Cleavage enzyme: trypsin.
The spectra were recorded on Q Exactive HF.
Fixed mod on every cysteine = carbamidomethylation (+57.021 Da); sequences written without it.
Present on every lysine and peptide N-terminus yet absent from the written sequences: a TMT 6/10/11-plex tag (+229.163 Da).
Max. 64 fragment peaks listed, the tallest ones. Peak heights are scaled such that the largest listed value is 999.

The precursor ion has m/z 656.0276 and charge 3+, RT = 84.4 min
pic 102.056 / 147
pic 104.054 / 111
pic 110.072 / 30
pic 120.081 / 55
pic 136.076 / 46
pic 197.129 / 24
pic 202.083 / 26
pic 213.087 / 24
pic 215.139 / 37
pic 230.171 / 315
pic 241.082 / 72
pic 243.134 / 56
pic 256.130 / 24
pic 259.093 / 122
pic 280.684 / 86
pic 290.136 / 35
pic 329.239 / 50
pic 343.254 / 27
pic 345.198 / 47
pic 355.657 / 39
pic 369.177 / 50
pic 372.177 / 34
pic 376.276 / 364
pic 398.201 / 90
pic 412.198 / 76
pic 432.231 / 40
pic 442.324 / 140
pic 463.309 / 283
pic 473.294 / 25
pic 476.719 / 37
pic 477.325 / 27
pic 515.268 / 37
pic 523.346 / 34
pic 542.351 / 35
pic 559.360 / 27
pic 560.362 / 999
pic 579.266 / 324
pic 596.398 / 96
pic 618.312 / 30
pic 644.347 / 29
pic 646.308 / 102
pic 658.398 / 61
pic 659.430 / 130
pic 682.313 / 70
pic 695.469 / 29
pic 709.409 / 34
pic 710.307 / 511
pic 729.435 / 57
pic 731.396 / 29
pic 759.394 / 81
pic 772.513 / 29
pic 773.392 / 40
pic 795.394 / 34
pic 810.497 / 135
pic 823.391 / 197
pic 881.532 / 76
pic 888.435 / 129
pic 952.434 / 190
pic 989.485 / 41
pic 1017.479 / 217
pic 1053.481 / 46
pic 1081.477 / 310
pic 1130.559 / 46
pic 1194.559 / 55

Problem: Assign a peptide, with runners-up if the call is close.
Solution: DSM(ox)MIEELLVPSK, probability 98%

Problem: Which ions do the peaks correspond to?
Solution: 376.276 is y1; 463.309 is y2; 560.362 is y3; 280.684 is y3++; 659.430 is y4; 772.513 is y5; 345.198 is b1; 432.231 is b2; 579.266 is b3; 710.307 is b4; 823.391 is b5; 952.434 is b6; 1081.477 is b7; 1194.559 is b8; 542.351 is y3-H2O; 515.268 is b3-CH4SO; 646.308 is b4-CH4SO; 759.394 is b5-CH4SO; 888.435 is b6-CH4SO; 1017.479 is b7-CH4SO; 1130.559 is b8-CH4SO; 682.313 is a4; 795.394 is a5; 1053.481 is a7; 197.129 is internal VP; 215.139 is internal IE-CO; 241.082 is internal EE-H2O; 243.134 is internal IE; 259.093 is internal EE; 372.177 is internal IEE; 102.056 is imm E; 104.054 is imm M; 230.171 is intact tag
Apparently also in the isolation window: VLPGVDALSNV [z=2] - 442.324 is b2; 596.398 is b4; 618.312 is y6; 695.469 is b5; 810.497 is b6; 881.532 is b7